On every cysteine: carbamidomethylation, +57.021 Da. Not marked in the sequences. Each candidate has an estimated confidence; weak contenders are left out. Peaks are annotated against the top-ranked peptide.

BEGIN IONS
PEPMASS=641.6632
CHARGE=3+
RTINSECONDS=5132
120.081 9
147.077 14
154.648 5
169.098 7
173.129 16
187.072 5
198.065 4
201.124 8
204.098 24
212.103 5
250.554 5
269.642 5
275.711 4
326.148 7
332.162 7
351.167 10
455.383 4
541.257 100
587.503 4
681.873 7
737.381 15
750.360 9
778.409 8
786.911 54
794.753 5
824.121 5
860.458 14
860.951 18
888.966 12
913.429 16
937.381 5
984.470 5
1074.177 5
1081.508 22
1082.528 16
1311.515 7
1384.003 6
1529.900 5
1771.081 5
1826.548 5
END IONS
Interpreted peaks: 147.077 is y(1) +Q, 204.098 is y(2) +G, 351.167 is y(3) +F, 212.103 is b(2) +NP, 326.148 is b(3) +N, 737.381 is b(13)^2, 786.911 is b(14)^2 +V, 860.458 is b(15)^2 +F, 888.966 is b(16)^2 +G, 187.072 is y(2)-17, 778.409 is b(14)-17^2, 120.081 is immonium F
Putative peptide: NPNPSKPRPNEELVFGQ 0.90
PTMs: none
Elemental formula: C84H131N25O27
Monoisotopic mass: 1921.9646 Da
Intensity explained: 36%
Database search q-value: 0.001
Peptide ends: one end was not made by the enzyme
Stretches of unproven order: N1-P2, P4-L13

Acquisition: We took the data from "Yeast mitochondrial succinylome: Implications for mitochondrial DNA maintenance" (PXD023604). The sample originates from Saccharomyces cerevisiae. The study maps lysine succinylation of proteins in purified mitochondria of Saccharomyces cerevisiae. Mitoplasts from wild type and an LSC1 deletion strain (succinyl-CoA ligase subunit) were analysed in biological triplicates, with anti-succinyllysine enrichment and a protein background aliquot. enzyme=trypsin. Instrument = LTQ Orbitrap Elite; fragmentation = HCD.